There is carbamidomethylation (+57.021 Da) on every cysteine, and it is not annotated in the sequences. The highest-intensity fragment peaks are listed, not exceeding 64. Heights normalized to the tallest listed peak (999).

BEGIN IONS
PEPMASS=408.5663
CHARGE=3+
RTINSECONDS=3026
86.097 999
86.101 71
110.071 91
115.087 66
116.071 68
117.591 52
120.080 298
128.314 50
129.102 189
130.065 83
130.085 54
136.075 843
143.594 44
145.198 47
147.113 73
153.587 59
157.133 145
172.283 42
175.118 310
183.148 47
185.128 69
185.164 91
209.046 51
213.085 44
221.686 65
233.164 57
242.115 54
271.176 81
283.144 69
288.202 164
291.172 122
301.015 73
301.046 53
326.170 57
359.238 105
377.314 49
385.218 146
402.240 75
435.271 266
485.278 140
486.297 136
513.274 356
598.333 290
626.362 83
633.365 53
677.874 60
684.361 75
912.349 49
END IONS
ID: LRDQIYFLR
Chance of being right: 99%
Monoisotopic mass: 1222.6822 Da; Mass error: -4.2 ppm; Bonds covered: 6 of 8; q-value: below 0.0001; Measured neutral mass: 1222.677 Da
Ions assigned:
86.10,imm. L/I
120.08,imm. F
136.08,imm. Y
175.12,y1
271.18,y2-NH3
288.20,y2
385.22,b3
435.27,y3
485.28,a4
513.27,b4
598.33,y4
626.36,b5

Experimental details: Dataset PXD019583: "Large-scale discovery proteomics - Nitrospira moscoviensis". Taxonomy: Nitrospira moscoviensis. Experimental condition: run type: fraction series; strain: M-1; genome: NZ_CP011801.1; material: cells; medium: NOB mineral salts medium with nitrite; setting: membrane bioreactor, steady state; extract: soluble protein fraction, high pH reversed-phase fractionated; fraction: high pH fraction 6. The proteins underwent trypsin digestion. Source instrument: Q Exactive.